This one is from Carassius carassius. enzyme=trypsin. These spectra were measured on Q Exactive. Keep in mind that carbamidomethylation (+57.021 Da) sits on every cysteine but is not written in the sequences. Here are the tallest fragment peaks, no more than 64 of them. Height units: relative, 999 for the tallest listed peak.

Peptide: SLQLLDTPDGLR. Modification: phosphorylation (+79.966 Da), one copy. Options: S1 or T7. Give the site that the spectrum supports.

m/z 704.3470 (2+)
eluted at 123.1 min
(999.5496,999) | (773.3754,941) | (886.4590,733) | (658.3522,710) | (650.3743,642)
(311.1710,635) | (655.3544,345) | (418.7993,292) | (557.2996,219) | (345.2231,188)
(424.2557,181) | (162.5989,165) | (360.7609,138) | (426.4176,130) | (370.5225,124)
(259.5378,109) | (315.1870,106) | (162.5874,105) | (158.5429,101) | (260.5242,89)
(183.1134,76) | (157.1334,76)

Placement on S1 fits y7 at 773.3754, y8 at 886.4590 and y9 at 999.5496; placement on T7 does not. The modification resides on S1; written in full, S[Phospho]LQLLDTPDGLR.

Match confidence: 99%
Fragment matches: b2-H3PO4 (183.1134) | b3-H3PO4 (311.1710) | y3 (345.2231) | b4-H3PO4 (424.2557) | y5 (557.2996) | parent-H3PO4++ (655.3544) | y6 (658.3522) | y7 (773.3754) | y8 (886.4590) | y9 (999.5496)